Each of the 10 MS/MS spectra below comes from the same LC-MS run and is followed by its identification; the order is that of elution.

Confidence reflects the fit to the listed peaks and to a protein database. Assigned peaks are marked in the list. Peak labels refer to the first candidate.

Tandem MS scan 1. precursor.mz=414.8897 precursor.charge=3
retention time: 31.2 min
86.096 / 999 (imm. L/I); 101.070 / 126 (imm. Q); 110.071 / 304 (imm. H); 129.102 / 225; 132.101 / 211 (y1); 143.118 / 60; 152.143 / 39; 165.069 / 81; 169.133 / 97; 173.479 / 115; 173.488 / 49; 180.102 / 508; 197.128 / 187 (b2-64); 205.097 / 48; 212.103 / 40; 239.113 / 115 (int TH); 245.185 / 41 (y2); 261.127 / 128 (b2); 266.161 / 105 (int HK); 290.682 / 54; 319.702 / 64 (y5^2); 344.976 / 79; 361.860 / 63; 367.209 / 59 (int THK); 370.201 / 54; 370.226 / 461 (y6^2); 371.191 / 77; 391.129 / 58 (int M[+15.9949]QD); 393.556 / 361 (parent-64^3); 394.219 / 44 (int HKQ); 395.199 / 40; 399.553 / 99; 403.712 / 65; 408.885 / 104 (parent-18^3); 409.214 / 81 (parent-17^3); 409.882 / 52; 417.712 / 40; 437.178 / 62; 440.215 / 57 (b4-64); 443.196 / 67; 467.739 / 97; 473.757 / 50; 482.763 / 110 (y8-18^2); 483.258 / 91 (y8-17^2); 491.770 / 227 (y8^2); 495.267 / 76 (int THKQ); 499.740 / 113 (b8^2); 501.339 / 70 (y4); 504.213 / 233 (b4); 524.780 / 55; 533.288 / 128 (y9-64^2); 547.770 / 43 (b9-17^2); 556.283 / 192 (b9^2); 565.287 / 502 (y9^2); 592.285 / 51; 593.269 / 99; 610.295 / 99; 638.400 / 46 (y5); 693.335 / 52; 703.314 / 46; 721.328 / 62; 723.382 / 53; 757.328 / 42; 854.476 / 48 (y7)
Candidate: LM[+15.9949]QDTHKQLL
Conf.: 99%
Calculated monoisotopic mass: 1241.6438 Da; Precursor mass error: +2.8 ppm; Cleavages seen: 8 of 9; Protein's organism: Homo sapiens; Neutral mass: 1241.647 Da

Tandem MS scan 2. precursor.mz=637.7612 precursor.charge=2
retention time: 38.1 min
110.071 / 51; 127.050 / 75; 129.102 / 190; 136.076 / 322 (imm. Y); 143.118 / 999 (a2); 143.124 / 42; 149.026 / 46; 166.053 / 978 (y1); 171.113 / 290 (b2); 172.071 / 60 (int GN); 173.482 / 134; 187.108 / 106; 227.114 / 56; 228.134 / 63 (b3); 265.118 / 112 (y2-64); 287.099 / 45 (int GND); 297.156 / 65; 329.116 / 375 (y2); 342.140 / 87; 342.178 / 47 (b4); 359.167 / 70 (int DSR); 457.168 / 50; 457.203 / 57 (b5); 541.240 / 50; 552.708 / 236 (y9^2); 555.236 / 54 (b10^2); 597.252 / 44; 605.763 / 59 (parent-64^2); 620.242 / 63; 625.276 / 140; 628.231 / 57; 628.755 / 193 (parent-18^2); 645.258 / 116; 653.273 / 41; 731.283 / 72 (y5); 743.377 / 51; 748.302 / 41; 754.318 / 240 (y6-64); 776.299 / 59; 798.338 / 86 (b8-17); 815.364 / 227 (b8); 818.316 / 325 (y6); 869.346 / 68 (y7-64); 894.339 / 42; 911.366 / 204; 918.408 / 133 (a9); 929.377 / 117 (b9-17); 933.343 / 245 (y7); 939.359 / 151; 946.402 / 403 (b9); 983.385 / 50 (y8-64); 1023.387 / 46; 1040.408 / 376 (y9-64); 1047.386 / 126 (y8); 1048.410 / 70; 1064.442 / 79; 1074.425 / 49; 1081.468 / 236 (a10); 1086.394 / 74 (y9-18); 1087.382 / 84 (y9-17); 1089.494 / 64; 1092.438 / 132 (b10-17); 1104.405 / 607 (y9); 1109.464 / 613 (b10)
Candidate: GLGNDSRDMYM[+15.9949]
Conf.: 99%
Calculated monoisotopic mass: 1273.5067 Da; Precursor mass error: +0.9 ppm; Cleavages seen: 8 of 10; Protein's organism: Homo sapiens; Neutral mass: 1273.508 Da

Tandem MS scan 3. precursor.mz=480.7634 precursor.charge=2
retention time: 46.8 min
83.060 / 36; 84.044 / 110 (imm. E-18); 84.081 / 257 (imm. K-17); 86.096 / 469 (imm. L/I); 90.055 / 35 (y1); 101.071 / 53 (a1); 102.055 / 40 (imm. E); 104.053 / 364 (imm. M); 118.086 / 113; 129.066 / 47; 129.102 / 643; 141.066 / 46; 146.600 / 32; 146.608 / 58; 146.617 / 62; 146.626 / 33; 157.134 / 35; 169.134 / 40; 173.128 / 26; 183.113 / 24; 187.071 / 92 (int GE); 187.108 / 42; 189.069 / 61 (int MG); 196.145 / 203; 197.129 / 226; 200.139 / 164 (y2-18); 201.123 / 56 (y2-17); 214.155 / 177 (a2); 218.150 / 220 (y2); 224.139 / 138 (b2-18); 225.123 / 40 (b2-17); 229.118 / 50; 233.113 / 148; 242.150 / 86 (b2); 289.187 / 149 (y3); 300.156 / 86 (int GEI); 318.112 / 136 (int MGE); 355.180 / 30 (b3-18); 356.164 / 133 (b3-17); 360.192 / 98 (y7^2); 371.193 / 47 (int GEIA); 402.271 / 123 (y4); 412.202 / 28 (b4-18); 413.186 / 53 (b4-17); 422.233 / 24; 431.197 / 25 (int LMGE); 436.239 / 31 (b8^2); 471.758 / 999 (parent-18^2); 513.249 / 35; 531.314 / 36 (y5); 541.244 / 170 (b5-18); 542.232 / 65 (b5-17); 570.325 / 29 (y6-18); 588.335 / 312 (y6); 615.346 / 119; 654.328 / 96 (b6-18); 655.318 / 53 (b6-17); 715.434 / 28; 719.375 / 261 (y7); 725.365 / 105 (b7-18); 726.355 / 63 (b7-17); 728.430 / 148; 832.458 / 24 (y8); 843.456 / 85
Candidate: QLMGEIAKA
Conf.: 99%
Calculated monoisotopic mass: 959.5110 Da; Precursor mass error: +1.3 ppm; Cleavages seen: 8 of 8; Protein's organism: Homo sapiens; Neutral mass: 959.512 Da

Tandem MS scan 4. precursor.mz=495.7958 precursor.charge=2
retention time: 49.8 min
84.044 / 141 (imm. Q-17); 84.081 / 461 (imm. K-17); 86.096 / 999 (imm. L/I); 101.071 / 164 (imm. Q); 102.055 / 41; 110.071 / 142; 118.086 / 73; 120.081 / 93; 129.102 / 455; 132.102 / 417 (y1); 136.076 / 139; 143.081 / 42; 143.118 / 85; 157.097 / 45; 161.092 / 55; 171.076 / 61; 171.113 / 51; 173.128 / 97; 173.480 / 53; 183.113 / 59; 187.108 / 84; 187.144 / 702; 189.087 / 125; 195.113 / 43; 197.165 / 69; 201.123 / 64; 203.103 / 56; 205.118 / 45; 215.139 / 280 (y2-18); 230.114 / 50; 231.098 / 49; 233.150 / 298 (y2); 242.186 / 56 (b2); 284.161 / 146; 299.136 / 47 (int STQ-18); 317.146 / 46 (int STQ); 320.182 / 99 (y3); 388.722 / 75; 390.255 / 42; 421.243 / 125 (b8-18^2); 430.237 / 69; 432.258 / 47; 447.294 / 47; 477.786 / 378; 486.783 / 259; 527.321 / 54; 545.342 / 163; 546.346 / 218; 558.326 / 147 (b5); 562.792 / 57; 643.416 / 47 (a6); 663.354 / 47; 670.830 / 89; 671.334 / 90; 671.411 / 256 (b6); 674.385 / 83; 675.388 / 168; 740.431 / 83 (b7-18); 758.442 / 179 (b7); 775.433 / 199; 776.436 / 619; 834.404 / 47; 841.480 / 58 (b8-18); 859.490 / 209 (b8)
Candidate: KLSTQISTL
Conf.: 99%
Calculated monoisotopic mass: 989.5757 Da; Precursor mass error: +1.3 ppm; Cleavages seen: 5 of 8; Protein's organism: Homo sapiens; Neutral mass: 989.577 Da

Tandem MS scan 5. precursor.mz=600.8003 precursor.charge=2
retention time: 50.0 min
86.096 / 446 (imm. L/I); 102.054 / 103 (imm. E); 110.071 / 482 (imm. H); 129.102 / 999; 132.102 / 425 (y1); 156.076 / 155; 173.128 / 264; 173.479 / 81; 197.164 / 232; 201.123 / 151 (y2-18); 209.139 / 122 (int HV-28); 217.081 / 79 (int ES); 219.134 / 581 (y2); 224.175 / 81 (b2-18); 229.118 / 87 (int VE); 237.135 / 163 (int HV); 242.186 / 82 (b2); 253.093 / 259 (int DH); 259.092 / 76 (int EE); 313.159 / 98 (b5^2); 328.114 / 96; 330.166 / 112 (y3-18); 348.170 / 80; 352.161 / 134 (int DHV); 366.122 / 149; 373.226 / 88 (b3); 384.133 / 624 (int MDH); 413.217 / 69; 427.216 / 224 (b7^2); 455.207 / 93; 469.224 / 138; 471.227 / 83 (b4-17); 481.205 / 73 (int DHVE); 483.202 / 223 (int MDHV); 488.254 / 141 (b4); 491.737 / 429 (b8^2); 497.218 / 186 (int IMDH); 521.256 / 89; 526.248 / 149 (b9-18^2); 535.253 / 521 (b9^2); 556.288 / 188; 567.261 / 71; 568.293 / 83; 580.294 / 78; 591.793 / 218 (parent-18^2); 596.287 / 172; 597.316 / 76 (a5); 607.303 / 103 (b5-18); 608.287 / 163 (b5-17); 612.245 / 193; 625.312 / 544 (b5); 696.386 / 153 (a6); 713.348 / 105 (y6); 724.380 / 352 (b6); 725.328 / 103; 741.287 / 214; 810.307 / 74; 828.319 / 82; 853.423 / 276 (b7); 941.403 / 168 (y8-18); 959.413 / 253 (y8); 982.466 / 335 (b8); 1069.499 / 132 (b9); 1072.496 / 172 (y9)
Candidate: KIMDHVEESL
Conf.: 99%
Calculated monoisotopic mass: 1199.5856 Da; Precursor mass error: +0.4 ppm; Cleavages seen: 9 of 9; Protein's organism: Homo sapiens; Neutral mass: 1199.586 Da

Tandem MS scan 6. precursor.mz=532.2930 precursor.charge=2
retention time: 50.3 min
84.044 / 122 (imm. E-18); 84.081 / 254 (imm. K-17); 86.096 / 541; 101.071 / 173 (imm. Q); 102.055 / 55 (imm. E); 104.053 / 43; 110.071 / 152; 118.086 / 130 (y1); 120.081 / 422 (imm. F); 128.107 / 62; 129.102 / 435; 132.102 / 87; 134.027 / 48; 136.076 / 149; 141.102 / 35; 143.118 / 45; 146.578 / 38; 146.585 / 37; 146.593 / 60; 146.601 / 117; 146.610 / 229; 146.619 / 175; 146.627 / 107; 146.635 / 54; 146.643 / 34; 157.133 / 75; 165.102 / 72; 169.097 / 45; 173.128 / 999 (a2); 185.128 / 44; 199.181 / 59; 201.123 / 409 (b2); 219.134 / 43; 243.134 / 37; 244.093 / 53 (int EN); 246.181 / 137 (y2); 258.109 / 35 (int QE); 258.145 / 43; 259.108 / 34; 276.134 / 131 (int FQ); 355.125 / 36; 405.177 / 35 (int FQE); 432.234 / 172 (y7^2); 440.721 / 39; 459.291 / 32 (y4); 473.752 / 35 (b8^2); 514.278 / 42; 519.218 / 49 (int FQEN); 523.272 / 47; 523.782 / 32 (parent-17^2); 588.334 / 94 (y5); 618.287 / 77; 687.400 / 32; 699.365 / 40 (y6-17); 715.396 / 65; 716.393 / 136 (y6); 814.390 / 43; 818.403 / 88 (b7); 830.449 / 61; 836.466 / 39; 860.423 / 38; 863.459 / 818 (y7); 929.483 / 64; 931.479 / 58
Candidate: TVFQENVKV
Conf.: 99%
Calculated monoisotopic mass: 1062.5710 Da; Precursor mass error: +0.5 ppm; Cleavages seen: 6 of 8; Protein's organism: Homo sapiens; Neutral mass: 1062.571 Da

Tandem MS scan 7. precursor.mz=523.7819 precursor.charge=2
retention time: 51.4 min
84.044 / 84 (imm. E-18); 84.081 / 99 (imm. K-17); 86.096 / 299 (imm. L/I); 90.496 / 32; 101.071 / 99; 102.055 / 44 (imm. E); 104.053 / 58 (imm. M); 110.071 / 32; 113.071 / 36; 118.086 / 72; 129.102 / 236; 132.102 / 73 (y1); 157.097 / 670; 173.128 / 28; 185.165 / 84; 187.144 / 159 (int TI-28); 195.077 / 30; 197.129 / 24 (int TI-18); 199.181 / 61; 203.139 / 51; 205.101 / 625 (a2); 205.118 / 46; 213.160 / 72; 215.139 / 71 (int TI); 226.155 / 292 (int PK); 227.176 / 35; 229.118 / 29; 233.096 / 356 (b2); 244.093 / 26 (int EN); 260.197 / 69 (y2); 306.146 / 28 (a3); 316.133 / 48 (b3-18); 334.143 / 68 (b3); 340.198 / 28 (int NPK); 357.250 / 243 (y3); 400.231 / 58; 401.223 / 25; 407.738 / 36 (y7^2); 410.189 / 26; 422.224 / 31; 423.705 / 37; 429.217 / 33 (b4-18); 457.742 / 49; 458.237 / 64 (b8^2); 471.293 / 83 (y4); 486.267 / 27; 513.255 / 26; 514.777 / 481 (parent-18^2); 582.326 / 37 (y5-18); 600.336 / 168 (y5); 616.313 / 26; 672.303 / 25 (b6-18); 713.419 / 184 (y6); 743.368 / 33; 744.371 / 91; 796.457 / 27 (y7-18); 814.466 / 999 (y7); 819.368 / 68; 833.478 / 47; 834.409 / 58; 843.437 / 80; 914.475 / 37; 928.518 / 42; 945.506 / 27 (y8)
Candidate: TMTIENPKL
Conf.: 99%
Calculated monoisotopic mass: 1045.5478 Da; Precursor mass error: +1.4 ppm; Cleavages seen: 8 of 8; Protein's organism: Homo sapiens; Neutral mass: 1045.549 Da

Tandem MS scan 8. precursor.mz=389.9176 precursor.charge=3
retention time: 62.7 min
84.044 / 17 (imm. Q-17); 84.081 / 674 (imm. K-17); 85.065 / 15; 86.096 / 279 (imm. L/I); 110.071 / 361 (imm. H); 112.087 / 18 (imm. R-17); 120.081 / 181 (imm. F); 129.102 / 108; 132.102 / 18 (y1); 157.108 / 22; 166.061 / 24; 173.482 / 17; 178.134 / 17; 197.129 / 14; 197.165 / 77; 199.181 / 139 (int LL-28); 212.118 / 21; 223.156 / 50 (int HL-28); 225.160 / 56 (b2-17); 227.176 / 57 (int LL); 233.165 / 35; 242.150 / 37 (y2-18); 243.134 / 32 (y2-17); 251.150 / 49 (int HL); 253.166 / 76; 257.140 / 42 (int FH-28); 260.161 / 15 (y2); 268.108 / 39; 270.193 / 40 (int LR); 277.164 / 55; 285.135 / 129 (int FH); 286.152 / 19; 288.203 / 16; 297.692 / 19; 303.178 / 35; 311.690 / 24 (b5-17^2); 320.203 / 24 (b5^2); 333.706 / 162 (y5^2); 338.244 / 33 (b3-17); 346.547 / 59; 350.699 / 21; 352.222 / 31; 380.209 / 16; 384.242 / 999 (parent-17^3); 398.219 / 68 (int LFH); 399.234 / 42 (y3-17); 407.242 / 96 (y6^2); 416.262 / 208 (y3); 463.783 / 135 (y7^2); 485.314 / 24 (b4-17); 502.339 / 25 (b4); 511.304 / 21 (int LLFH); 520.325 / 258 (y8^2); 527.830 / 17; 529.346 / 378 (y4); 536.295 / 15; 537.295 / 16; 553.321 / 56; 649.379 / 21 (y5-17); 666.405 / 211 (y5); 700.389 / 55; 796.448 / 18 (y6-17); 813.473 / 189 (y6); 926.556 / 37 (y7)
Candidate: KLLFHLRQL
Conf.: 99%
Calculated monoisotopic mass: 1166.7288 Da; Precursor mass error: +1.9 ppm; Cleavages seen: 8 of 8; Protein's organism: Homo sapiens; Neutral mass: 1166.731 Da

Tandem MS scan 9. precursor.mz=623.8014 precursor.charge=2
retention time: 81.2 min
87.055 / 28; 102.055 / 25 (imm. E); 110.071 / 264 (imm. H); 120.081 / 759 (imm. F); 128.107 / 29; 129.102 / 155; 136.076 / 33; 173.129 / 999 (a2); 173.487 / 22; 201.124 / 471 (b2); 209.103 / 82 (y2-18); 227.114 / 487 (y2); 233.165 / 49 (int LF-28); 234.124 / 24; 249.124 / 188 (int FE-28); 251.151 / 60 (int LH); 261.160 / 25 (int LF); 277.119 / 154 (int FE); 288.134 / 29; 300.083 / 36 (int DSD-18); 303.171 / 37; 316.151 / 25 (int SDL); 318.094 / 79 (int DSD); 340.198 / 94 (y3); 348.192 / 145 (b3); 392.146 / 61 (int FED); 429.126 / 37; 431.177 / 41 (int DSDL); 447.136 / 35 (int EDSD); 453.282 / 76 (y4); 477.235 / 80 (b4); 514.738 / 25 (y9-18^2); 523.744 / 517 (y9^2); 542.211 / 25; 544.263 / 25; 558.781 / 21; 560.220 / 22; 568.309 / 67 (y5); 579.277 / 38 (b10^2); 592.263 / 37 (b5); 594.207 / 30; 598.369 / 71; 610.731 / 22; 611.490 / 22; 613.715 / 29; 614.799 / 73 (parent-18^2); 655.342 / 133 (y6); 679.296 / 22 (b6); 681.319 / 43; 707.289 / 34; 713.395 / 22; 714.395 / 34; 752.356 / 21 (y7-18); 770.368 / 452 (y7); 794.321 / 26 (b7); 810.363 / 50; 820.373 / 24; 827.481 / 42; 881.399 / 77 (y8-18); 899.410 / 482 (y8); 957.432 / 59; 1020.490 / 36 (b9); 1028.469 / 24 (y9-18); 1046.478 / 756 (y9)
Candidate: SLFEDSDLLHA
Conf.: 99%
Calculated monoisotopic mass: 1245.5877 Da; Precursor mass error: +0.4 ppm; Cleavages seen: 9 of 10; Protein's organism: Homo sapiens; Neutral mass: 1245.588 Da

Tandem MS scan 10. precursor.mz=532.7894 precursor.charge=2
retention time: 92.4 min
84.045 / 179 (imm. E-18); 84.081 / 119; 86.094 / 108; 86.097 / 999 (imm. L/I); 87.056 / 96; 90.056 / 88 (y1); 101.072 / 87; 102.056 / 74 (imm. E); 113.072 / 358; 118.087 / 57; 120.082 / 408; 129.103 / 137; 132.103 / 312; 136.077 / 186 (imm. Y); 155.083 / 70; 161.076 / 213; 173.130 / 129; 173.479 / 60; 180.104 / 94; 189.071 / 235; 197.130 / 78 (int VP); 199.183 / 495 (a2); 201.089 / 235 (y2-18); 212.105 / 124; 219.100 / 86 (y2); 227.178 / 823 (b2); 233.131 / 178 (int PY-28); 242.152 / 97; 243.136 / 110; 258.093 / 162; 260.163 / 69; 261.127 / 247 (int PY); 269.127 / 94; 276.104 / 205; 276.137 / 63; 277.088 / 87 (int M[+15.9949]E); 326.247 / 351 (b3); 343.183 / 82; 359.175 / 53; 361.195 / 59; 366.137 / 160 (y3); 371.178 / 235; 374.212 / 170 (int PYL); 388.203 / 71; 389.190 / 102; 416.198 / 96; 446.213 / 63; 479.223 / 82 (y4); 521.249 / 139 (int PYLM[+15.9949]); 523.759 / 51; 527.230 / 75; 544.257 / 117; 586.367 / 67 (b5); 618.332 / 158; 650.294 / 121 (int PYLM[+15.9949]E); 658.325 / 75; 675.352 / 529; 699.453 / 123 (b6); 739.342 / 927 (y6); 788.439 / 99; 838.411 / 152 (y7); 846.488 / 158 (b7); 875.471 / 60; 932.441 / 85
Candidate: LLVPYLM[+15.9949]EA
Conf.: 99%
Calculated monoisotopic mass: 1063.5624 Da; Precursor mass error: +1.8 ppm; Cleavages seen: 6 of 8; Protein's organism: Homo sapiens; Neutral mass: 1063.564 Da

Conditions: The sample material stems from Homo sapiens. Sample conditions: run type: fraction series; strain: SK-N-MC expressing HLA-A*02:01; material: cells; health: Ewing sarcoma; treatment: interferon gamma; dose: 100 IU/mL; time: 24 h; extract: HLA class I peptides (bb7.2 immunoprecipitation); fraction: 7. No protease was added before measurement. Acquisition: HCD on Orbitrap Fusion.